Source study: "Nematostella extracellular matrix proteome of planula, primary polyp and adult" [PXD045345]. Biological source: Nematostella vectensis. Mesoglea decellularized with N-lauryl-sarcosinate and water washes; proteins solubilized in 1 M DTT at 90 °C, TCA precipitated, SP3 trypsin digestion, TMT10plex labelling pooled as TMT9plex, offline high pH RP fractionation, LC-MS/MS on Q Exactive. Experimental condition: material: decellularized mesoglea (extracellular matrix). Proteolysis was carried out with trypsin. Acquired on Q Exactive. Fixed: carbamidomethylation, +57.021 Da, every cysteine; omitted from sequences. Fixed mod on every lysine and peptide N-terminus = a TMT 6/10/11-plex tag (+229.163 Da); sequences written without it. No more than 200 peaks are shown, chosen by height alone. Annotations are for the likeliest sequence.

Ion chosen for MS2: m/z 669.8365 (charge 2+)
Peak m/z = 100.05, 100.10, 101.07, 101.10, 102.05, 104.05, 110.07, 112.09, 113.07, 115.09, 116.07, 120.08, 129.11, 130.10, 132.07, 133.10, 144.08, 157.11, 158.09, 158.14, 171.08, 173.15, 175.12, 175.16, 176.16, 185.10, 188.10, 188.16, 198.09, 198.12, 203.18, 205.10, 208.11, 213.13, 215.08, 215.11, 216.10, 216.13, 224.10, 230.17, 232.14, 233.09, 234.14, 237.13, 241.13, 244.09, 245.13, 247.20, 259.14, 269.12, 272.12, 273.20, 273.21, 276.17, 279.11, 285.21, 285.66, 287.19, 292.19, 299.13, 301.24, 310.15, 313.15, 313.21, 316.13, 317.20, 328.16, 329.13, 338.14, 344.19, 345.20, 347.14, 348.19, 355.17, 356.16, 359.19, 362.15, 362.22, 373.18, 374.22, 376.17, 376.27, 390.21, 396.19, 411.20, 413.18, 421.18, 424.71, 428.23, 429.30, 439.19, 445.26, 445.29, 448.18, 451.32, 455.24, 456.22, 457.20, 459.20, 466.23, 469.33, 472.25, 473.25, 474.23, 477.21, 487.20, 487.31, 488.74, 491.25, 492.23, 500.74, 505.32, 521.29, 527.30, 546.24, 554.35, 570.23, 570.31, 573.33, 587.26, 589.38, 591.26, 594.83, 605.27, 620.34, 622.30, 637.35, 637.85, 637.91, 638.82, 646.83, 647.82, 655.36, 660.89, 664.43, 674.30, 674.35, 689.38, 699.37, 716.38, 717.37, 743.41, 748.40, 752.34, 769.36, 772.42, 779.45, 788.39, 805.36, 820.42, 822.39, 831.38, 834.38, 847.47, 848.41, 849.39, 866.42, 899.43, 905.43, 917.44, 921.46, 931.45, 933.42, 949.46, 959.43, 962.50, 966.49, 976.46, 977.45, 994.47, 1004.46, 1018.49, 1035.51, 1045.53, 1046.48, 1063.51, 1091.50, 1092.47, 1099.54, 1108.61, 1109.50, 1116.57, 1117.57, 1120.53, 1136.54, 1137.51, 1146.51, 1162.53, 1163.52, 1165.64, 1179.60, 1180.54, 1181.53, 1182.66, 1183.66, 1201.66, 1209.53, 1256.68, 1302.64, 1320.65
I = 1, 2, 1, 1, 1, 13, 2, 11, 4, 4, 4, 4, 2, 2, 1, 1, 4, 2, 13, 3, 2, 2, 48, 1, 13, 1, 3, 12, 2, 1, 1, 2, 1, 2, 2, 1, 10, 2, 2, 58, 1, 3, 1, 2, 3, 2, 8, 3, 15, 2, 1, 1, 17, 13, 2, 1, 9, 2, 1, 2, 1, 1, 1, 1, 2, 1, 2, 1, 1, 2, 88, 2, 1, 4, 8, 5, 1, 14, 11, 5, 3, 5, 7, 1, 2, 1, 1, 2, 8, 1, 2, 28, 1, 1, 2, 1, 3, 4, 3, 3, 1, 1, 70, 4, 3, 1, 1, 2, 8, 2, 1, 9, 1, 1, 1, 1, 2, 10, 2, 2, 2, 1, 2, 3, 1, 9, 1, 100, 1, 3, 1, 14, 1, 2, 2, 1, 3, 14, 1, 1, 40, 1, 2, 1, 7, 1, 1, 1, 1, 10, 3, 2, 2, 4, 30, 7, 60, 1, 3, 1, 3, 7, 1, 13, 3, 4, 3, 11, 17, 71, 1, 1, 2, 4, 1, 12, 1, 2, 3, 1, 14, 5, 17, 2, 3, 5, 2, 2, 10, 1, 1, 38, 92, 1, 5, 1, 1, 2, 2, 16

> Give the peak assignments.
175.12,y1 +R
276.17,y2 +T
390.21,y3 +N
491.25,y4 +T
622.30,y5 +M
769.36,y6 +F
866.42,y7 +P
994.47,y8 +Q
345.20,b1 +D
473.25,b2 +Q
570.31,b3 +P
717.37,b4 +F
848.41,b5 +M
949.46,b6 +T
1063.51,b7 +N
157.11,y1-H2O
158.09,y1-NH3
259.14,y2-NH3
373.18,y3-NH3
474.23,y4-NH3
605.27,y5-NH3
752.34,y6-NH3
849.39,y7-NH3
424.71,y7-H2O 2+
976.46,y8-H2O
977.45,y8-NH3
488.74,y8-H2O 2+
455.24,b2-H2O
699.37,b4-H2O
831.38,b5-NH3
931.45,b6-H2O
1046.48,b7-NH3
317.20,a1
445.26,a2
689.38,a4
820.42,a5
921.46,a6
1035.51,a7
188.10,int. TN-CO
198.09,int. TN-H2O
205.10,int. MT-CO
215.08,int. MT-H2O
216.10,int. TN
233.09,int. MT
245.13,int. PF
279.11,int. FM
329.13,int. MTN-H2O
347.14,int. MTN
376.17,int. PFM
448.18,int. MTNT
477.21,int. PFMT
591.26,int. PFMTN
101.07,Imm-Q
104.05,Imm-M
112.09,Imm-R-NH3
120.08,Imm-F
129.11,Imm-R
230.17,cleaved tag

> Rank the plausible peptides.
DQPFMTNTR
Assignment confidence: 0.99

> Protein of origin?
Protein transport protein Sec24C (NEMVEDRAFT_v1g103120, A7S3D9), residues 181 to 189.